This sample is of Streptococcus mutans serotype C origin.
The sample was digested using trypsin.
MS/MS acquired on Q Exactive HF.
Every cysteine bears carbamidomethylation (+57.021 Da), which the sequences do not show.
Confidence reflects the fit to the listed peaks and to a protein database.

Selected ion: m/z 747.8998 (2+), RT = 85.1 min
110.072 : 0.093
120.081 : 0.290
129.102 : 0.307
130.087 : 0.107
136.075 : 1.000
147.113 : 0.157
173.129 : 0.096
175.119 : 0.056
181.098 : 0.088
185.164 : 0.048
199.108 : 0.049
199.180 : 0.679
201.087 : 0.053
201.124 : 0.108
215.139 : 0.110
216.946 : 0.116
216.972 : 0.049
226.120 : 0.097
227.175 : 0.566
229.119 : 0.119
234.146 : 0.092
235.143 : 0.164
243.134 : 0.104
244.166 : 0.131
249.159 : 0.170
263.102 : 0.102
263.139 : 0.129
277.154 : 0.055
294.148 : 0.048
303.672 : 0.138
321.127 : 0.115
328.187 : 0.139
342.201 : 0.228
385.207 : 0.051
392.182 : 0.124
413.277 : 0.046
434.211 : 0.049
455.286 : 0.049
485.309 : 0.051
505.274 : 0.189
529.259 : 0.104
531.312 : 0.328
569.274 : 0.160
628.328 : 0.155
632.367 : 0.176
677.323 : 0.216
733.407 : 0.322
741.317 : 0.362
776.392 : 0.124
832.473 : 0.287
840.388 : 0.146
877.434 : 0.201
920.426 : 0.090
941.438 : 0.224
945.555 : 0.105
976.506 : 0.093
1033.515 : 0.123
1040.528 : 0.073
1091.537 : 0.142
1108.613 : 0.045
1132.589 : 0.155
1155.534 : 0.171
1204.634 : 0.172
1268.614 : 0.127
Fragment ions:
| m/z | ion |
|---|---|
| 199.180 | a2 |
| 227.175 | b2 |
| 741.317 | y7 |
| 129.102 | y1-H2O |
| 120.081 | imm. F |
| 342.201 | int. LLD |
| 941.438 | y9 |
| 677.323 | y7-CH4SO |
| 877.434 | y9-CH4SO |
| 505.274 | y5-CH4SO |
| 1155.534 | y11 |
| 569.274 | y5 |
| 147.113 | y1 |
| 840.388 | y8 |
| 1091.537 | y11-CH4SO |
| 328.187 | int. LDV |
| 1268.614 | y12 |
| 776.392 | y8-CH4SO |
| 130.087 | y1-NH3 |
| 976.506 | y10-CH4SO |
| 455.286 | b4 |
| 294.148 | y2 |
Leading candidate: ILLDVTVGDGAFM[Oxidation]K
Confidence in the match: 0.99
Close rivals: none found
Modifications: oxidation on M13
Elemental formula: C67H111N15O21S
Monoisotopic mass: 1493.7800 Da
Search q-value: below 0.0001
Organism: Streptococcus mutans
Precursor neutral mass: 1493.785 Da
Order taken from the database: G8-D9, G10-F12